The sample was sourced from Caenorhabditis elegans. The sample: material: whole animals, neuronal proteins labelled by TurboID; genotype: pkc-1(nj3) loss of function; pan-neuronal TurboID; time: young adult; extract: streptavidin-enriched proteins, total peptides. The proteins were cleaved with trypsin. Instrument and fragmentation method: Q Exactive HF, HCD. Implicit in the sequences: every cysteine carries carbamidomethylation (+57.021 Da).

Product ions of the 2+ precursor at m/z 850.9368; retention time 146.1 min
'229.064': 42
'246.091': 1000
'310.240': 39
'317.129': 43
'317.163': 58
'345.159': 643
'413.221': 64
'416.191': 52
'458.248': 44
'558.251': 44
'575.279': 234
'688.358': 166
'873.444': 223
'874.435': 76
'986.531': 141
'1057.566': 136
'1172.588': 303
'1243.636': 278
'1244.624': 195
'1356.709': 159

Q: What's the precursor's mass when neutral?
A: (m/z − 1.00728) × 2 = 1699.859 Da.

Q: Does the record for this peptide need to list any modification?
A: None to report.

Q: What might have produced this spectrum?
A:
* MNVLADALNAINNAEK, secure, 99%

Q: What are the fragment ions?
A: b2-NH3 229.064, b2 246.091, a3 317.163, b3 345.159, b4 458.248, y5-NH3 558.251, y5 575.279, y6 688.358, y8 873.444, y9 986.531, y10 1057.566, y11 1172.588, y12 1243.636, y13 1356.709

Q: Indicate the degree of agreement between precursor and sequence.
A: The error is +1.6 ppm relative to the theoretical m/z of 850.9354.